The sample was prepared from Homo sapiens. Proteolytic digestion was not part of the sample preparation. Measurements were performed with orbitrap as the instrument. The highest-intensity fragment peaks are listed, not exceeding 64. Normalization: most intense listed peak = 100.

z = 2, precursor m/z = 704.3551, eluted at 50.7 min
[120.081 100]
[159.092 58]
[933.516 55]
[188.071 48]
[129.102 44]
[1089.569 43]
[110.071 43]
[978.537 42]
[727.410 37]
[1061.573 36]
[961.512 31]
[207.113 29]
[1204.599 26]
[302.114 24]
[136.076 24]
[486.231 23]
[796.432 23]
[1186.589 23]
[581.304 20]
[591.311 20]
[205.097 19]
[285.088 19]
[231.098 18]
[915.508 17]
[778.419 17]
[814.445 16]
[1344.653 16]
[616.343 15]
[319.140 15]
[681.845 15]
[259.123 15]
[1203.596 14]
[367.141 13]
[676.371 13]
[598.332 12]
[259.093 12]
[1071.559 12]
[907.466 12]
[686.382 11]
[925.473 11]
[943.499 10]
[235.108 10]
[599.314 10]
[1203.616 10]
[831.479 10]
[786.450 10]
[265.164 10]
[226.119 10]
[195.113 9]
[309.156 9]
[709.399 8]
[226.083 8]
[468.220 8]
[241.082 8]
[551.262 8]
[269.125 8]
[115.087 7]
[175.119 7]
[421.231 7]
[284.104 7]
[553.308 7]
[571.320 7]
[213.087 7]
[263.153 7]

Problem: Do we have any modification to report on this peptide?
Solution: No, nothing to report.

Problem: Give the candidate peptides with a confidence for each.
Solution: EEARLKSFQNW - 99%

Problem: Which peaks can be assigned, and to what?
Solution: imm. F (120.081), imm. W (159.092), a8 (933.516), b9 (1089.569), b6 (727.410), a9 (1061.573), b8 (961.512), int. SF-CO (207.113), y2-NH3 (302.114), b4 (486.231), b7-H2O (796.432), b10-NH3 (1186.589), b5-H2O (581.304), y1 (205.097), a2 (231.098), b7 (814.445), y2 (319.140), b2 (259.093), b9-H2O (1071.559), b8-H2O (943.499), int. SF (235.108), b5 (599.314), b10 (1203.616), a7 (786.450), b6-H2O (709.399), b4-H2O (468.220), b2-H2O (241.082), a5 (571.320)